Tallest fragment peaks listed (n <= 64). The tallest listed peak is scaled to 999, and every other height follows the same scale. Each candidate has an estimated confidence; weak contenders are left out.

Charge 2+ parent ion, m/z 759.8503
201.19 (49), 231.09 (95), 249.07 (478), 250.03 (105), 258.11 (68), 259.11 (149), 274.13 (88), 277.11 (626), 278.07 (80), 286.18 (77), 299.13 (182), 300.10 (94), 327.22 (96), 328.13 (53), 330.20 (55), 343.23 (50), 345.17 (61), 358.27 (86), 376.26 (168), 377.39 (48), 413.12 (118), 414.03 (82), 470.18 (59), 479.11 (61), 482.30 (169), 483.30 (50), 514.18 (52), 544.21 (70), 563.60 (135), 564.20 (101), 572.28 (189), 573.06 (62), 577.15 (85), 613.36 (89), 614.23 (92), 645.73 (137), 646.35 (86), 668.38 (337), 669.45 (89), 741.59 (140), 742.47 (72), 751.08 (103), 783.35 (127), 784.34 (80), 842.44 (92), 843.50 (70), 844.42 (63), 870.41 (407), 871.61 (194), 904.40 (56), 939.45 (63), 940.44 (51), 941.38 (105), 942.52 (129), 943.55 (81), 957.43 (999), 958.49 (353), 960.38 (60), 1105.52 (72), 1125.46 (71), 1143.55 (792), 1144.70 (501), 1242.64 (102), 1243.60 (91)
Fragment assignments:
mz,ion
274.13,y2
345.17,y3
482.30,y4
668.38,y6
783.35,y7
870.41,y8
957.43,y9
1143.55,y10
572.28,y10^2
1242.64,y11
277.11,b2
376.26,b3
327.22,y3-H2O
939.45,y9-H2O
470.18,y9-H2O^2
1125.46,y10-H2O
259.11,b2-H2O
358.27,b3-H2O
544.21,b4-H2O
249.07,a2
751.08,parent-H2O^2
377.39,b3 13C
483.30,y4 13C
669.45,y6 13C
784.34,y7 13C
958.49,y9 13C
1144.70,y10 13C
1243.60,y11 13C
Ranking:
1) EFVWSSDGEHAVR	99%
PTMs: none
Formula: C67H95N19O22
Calculated monoisotopic mass: 1517.6899 Da
Bonds covered: 9 of 12
Observed mass: 1517.686 Da
Order taken from the database: E1-F2, G8-E9, V12-R13

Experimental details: Species sampled: Arabidopsis thaliana. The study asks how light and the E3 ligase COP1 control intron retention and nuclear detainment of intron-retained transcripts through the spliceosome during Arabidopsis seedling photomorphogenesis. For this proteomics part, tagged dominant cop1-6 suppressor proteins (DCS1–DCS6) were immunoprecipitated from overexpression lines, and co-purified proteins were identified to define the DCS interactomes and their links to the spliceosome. Conditions of this sample: genotype: DCS6 overexpression (YFP tag); treatment: immunoprecipitation bait DCS6 (YFP tag). The proteins had been digested by trypsin. Fragmentation: HCD; instrument: Orbitrap Fusion. Fragment masses are of low resolution, good to about 0.5 m/z.